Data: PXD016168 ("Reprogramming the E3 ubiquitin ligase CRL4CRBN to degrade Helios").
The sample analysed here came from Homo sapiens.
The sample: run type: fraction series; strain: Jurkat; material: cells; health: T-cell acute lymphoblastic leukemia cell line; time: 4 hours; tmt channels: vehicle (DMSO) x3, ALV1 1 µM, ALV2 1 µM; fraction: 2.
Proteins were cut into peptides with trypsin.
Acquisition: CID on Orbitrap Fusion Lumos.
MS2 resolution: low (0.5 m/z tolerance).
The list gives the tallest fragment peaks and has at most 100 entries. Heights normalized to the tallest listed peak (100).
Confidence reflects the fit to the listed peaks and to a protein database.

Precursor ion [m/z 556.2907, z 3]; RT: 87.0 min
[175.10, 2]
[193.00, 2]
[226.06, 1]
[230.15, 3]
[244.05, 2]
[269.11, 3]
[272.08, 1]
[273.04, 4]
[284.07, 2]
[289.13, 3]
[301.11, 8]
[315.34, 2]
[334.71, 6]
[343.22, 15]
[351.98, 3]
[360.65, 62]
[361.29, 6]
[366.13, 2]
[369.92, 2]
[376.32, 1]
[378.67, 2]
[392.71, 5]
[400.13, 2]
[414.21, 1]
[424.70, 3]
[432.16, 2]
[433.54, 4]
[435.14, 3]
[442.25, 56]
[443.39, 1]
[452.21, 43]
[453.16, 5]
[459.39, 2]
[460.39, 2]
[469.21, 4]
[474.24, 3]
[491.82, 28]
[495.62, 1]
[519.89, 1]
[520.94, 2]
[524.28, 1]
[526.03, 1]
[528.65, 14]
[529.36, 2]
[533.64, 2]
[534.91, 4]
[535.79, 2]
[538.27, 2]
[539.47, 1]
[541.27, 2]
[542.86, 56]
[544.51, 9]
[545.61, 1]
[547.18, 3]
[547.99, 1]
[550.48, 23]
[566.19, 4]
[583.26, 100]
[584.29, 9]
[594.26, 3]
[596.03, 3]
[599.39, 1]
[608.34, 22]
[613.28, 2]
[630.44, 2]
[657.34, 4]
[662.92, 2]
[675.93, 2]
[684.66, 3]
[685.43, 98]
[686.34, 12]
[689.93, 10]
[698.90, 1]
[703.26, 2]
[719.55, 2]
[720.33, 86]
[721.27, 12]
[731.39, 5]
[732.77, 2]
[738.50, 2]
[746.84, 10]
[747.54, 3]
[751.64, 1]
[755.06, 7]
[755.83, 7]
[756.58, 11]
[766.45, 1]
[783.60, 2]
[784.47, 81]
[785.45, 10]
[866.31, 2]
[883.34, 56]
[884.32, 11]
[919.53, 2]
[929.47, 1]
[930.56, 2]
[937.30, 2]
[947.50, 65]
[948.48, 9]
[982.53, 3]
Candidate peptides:
#1 (+229.16)-LVNEVYHMYNR 0.99
Elemental formula: C72[13C]4H116N19[15N]O20S; Calculated mass: 1665.8500 Da; Precursor mass error: +0.2 ppm; Bond coverage: 8 of 10; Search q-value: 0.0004; Precursor neutral mass: 1665.850 Da; Order not shown by the fragments: V2-E4
Interpreted peaks:
mz,ion
175.10,y1
289.13,y2
343.22,b1
360.65,y5²⁺
392.71,b5²⁺
435.14,y3-NH3
442.25,y6²⁺ or b2
452.21,y3
453.16,y3+i
474.24,b6²⁺
491.82,y7²⁺
542.86,b7²⁺
550.48,parent-H2O³⁺
566.19,y4-NH3
583.26,y4
584.29,y4+i
608.34,b8²⁺
662.92,y10²⁺
685.43,b4
686.34,b4+i
689.93,b9²⁺
703.26,y5-NH3
720.33,y5
721.27,y5+i
746.84,b10²⁺
784.47,b5
785.45,b5+i
883.34,y6
884.32,y6+i
947.50,b6
948.48,b6+i
982.53,y7